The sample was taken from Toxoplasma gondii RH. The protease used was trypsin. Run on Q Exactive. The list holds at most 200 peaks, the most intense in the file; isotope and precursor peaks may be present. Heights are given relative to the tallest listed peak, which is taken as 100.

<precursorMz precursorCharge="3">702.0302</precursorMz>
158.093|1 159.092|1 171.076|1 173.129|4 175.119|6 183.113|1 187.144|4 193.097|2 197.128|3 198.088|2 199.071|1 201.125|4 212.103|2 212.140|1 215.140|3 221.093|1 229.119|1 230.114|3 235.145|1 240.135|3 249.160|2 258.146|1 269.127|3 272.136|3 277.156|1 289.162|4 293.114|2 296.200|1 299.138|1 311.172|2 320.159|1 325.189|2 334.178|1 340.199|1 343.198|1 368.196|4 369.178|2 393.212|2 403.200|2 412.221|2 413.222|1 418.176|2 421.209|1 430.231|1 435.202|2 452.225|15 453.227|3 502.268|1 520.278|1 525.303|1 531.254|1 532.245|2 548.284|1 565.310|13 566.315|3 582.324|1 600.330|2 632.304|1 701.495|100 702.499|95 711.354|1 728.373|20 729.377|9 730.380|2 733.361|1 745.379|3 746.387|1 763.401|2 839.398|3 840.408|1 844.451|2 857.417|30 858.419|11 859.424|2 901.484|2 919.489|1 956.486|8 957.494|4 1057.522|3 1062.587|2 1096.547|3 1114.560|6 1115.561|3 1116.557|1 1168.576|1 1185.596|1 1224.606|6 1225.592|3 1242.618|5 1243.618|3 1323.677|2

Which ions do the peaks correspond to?
857.417 (y6), 728.373 (y5), 452.225 (y3), 565.310 (y4), 858.419 (y6 iso1), 729.377 (y5 iso1), 956.486 (y7), 175.119 (y1), 1114.560 (y9), 1224.606 (y11-H2O), 1242.618 (y11), 289.162 (y2), 173.129 (int SL-CO), 187.144 (a2), 957.494 (y7 iso1), 201.125 (int SL), 1225.592 (y11-NH3), 453.227 (y3 iso1), 566.315 (y4 iso1), 1096.547 (y9-H2O), 272.136 (y2-NH3), 1115.561 (y9 iso1), 839.398 (y6-H2O), 230.114 (int TQ), 197.128 (b2-H2O), 215.140 (b2), 240.135 (int SLG-H2O), 1243.618 (y11 iso1), 212.103 (int TQ-H2O), 325.189 (b3-H2O), 193.097 (int GY-CO), 859.424 (y6 iso2), 412.221 (b4-H2O), 435.202 (y3-NH3), 763.401 (b7), 249.160 (int YL-CO), 293.114 (int EY), 600.330 (b6), 1323.677 (y12-H2O), 730.380 (y5 iso2), 844.451 (b8-H2O), 901.484 (b9-H2O), 221.093 (int GY), 158.093 (y1-NH3), 548.284 (y4-NH3), 840.408 (y6-H2O iso1), 183.113 (int SL-H2O), 919.489 (b9), 229.119 (int VE), 258.146 (int SLG), 421.209 (int SLGY), 1116.557 (y9 iso2), 320.159 (int GYV), 430.231 (b4), 1185.596 (y10), 582.324 (b6-H2O), 711.354 (y5-NH3), 277.156 (int YL), 334.178 (int LGY), 343.198 (b3), 413.222 (b4-H2O iso1), 525.303 (b5-H2O)

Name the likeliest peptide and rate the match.
LTQSLGYVGAGTVEYLYNR
ID confidence: 0.99

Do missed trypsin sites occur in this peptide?
Missed cleavages: none.

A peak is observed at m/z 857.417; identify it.
The signal at m/z 857.417 is annotated y6: the last 6 residues (EYLYNR), charge 1+.

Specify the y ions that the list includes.
y1, y2, y3, y4, y5, y6, y7, y9, y10 and y11.

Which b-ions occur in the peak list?
b2, b3, b4, b6, b7 and b9.